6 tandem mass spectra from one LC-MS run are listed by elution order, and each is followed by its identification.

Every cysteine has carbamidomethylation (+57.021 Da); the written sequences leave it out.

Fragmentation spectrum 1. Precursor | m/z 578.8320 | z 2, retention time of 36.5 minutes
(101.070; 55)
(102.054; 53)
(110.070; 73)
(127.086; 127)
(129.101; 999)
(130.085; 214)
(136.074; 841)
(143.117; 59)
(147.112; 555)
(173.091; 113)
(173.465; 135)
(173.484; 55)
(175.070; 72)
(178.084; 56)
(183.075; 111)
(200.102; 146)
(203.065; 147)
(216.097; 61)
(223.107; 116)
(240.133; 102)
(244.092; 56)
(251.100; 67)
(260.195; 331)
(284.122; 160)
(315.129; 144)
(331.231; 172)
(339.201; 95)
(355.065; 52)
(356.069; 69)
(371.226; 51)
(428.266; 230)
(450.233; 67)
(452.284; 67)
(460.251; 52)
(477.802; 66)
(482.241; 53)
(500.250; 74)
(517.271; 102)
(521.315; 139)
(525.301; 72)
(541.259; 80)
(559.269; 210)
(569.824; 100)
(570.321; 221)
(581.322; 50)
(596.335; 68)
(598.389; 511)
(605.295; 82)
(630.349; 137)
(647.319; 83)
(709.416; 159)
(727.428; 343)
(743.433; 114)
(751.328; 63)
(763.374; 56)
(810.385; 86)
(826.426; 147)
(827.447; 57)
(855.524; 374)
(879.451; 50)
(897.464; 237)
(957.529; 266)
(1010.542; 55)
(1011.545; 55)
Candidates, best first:
  DSVKEPAVALK (99%)
Error: -0.4 ppm
Matched intensity: 60%
Organism: Labeo rohita
Peak labels:
* 129.101 = y1-H2O
* 147.112 = y1
* 598.389 = y6
* 855.524 = y8
* 727.428 = y7
* 260.195 = y2
* 897.464 = b9
* 428.266 = y8^2
* 570.321 = prec-NH3^2
* 130.085 = y1-NH3
* 559.269 = b5
* 331.231 = y3
* 284.122 = b3-H2O
* 709.416 = y7-H2O
* 826.426 = b8
* 203.065 = b2
* 521.315 = y10^2
* 569.824 = prec-H2O^2
* 339.201 = internal PAVA
* 541.259 = b5-H2O
* 175.070 = a2
* 452.284 = internal PAVAL
* 477.802 = y9^2
* 1010.542 = b10
* 1011.545 = b10 iso1
* 102.054 = Imm-E
* 879.451 = b9-H2O

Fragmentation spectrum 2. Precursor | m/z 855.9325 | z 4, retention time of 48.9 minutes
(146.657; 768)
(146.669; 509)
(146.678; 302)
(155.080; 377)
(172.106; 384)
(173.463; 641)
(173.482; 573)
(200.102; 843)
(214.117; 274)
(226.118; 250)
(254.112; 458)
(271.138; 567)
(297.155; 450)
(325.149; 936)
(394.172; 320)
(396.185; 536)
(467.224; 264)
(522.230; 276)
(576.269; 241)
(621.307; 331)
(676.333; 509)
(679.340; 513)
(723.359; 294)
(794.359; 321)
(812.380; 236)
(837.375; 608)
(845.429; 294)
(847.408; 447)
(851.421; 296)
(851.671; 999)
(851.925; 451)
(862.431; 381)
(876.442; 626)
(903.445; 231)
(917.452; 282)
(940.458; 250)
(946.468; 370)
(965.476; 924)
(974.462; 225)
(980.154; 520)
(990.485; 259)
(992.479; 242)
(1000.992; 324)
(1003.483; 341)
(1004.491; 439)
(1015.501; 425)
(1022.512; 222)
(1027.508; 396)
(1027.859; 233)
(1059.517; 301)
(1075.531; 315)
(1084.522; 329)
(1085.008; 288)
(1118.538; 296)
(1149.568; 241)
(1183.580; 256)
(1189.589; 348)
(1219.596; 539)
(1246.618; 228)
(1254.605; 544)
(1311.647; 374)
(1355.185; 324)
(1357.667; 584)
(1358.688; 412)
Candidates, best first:
  QAAAAATQSIAAAQHAASSNKNPAAQQQLVQSCK (90%)
Error: +1.3 ppm
Matched intensity: 45%
Organism: Labeo rohita
Peak labels:
* 851.671 = prec-NH3^4
* 325.149 = b4-NH3
* 200.102 = b2
* 1357.667 = y12
* 271.138 = b3
* 1254.605 = y24^2
* 396.185 = b5-NH3
* 679.340 = y12^2
* 254.112 = b3-NH3
* 851.925 = prec-NH3^4 iso1
* 1015.501 = y19^2
* 172.106 = a2
* 862.431 = y7
* 1189.589 = y10
* 1003.483 = y29^3
* 621.307 = y5
* 394.172 = y3
* 1075.531 = y20-NH3^2
* 851.421 = prec-H2O^4
* 1118.538 = y9
* 723.359 = b16-NH3^2
* 522.230 = y4
* 214.117 = internal AAA
* 467.224 = b6-NH3
* 990.485 = y8
* 1183.580 = y22^2
* 903.445 = y26^3

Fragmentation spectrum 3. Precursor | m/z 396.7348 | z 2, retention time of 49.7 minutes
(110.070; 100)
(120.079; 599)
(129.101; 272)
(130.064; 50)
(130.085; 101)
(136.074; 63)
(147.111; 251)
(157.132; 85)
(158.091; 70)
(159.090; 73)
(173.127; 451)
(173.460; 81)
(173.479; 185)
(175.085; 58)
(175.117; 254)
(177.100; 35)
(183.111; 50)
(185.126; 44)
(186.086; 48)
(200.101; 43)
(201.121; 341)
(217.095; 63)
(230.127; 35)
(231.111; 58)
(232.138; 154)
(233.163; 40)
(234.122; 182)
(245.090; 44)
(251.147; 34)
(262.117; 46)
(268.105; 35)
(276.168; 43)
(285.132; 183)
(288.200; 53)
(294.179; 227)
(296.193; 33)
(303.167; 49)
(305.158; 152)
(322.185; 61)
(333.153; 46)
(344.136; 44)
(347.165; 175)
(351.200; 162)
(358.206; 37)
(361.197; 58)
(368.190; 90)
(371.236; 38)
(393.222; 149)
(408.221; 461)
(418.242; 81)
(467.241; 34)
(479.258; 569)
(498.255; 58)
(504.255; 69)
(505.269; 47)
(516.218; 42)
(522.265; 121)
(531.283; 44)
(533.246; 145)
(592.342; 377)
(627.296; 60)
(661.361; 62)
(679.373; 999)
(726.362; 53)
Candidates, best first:
  ISLAGGFK (99%)
Error: +1.1 ppm
Matched intensity: 60%
Peak labels:
* 679.373 = y7
* 120.079 = Imm-F
* 479.258 = y5
* 408.221 = y4
* 173.127 = a2
* 592.342 = y6
* 201.121 = b2
* 129.101 = y1-H2O
* 147.111 = y1
* 294.179 = y2
* 351.200 = y3
* 130.085 = y1-NH3
* 157.132 = internal LA-CO
* 661.361 = y7-H2O
* 183.111 = b2-H2O
* 186.086 = internal AGG
* 333.153 = internal AGGF
* 262.117 = internal GGF
* 185.126 = internal LA
* 276.168 = y2-H2O
* 296.193 = b3-H2O

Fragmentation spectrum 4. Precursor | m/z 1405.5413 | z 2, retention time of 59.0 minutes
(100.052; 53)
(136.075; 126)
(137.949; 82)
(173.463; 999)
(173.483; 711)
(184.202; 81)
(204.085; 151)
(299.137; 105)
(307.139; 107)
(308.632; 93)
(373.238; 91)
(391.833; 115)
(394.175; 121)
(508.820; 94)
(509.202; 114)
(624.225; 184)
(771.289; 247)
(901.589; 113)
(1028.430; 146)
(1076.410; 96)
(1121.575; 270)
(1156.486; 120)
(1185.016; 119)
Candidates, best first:
  YYNCAGGNTYENSCGAGTVFDDSCK (90%)
Error: -0.4 ppm
Matched intensity: 29%
Organism: Labeo rohita
Peak labels:
* 771.289 = y6
* 624.225 = y5
* 1028.430 = y9
* 136.075 = Imm-Y
* 394.175 = y3
* 1156.486 = y11
* 509.202 = y4
* 307.139 = y2
* 299.137 = a2

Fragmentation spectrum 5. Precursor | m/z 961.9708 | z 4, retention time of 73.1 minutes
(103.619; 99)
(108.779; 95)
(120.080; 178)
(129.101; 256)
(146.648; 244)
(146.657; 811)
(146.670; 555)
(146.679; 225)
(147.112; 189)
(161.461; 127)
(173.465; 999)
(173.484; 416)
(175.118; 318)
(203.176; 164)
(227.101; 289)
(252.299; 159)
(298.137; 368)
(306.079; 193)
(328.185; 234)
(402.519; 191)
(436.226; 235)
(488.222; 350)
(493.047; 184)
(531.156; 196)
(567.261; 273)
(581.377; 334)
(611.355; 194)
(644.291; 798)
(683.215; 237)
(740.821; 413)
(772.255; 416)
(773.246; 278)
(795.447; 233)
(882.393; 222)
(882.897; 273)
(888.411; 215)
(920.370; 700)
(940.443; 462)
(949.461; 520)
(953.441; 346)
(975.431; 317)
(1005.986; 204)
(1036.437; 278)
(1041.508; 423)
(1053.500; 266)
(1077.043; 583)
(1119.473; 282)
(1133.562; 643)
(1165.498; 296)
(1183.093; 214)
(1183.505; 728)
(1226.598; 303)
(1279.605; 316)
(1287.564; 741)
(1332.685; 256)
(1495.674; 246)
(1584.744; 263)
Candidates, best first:
  ANIHMVEDGSEPEAVLAALGQKPSIPAGSPDDEKTDR (90%)
Error: -1.1 ppm
Matched intensity: 45%
Peak labels:
* 644.291 = y12^2
* 1287.564 = y12
* 1183.505 = b11
* 1133.562 = y22^2
* 1077.043 = y21^2
* 949.461 = y18^2
* 940.443 = y18-H2O^2
* 1041.508 = y20^2
* 740.821 = b14^2
* 298.137 = internal PEA
* 488.222 = y8^2
* 175.118 = y1
* 975.431 = y8
* 1165.498 = b11-H2O
* 1119.473 = y10
* 1036.437 = b10-H2O
* 567.261 = b5
* 1584.744 = y15
* 436.226 = b4
* 1183.093 = y23^2
* 1005.986 = y19^2

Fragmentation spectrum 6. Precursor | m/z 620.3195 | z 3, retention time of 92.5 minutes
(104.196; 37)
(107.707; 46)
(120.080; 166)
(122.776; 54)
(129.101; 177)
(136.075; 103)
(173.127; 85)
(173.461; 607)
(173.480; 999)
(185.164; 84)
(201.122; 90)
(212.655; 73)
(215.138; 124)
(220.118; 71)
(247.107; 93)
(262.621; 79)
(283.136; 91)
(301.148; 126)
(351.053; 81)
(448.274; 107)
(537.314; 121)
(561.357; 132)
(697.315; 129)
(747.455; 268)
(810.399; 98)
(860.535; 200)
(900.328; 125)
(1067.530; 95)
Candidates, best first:
  QYYSQDDVLSVISTLK (90%)
Error: +0.4 ppm
Matched intensity: 25%
Organism: Labeo rohita
Peak labels:
* 747.455 = y7
* 860.535 = y8
* 129.101 = y1-H2O
* 561.357 = y5
* 900.328 = b7
* 448.274 = y4
* 136.075 = Imm-Y

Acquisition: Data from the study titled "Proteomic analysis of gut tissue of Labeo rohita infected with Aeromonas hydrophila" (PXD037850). Origin (species): Labeo rohita. Experimental condition: material: intestine tissue; treatment: vehicle (PBS injection); time: 48 hours post infection. Proteins were cut into peptides with trypsin. Run on Orbitrap Fusion, fragmented with HCD.